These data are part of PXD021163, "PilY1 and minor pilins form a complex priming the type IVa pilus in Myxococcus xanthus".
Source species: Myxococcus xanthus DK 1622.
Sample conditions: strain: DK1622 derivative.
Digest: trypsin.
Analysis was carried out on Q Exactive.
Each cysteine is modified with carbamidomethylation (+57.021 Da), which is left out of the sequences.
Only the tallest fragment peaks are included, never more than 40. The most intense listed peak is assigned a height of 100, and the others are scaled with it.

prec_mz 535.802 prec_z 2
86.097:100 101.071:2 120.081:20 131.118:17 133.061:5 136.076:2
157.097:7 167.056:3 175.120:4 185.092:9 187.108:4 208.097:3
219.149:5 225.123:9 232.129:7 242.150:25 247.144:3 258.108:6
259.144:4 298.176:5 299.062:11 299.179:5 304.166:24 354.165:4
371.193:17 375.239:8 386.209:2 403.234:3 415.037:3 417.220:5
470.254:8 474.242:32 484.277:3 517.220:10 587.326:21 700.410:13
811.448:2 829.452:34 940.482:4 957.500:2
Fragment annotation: 175.120 -> y_1 +R, 417.220 -> y_5, 474.242 -> y_6 +G, 587.326 -> y_7 +L, 700.410 -> y_8 +L, 829.452 -> y_9 +E, 242.150 -> b_2 +IQ, 371.193 -> b_3 +E, 484.277 -> b_4 +L, 811.448 -> y_9-18, 940.482 -> y_10-17, 470.254 -> y_10-18^2, 225.123 -> b_2-17, 354.165 -> b_3-17, 258.108 -> int(QE), 86.097 -> imm(L/I), 101.071 -> imm(Q)
Leading candidate: IQELLGGAGGR
Assignment confidence: very high
Alternatives: n/a
Formula: C45H79N15O15
Matched intensity: 64%
Backbone bonds with an ion: 6 of 10
Protein: Encapsulin nanocompartment cargo protein EncD (encD, Q1D9P3)
Location: 54-64
Protein's organism: Myxococcus xanthus
Order not shown by the fragments: I1-Q2, G7-G10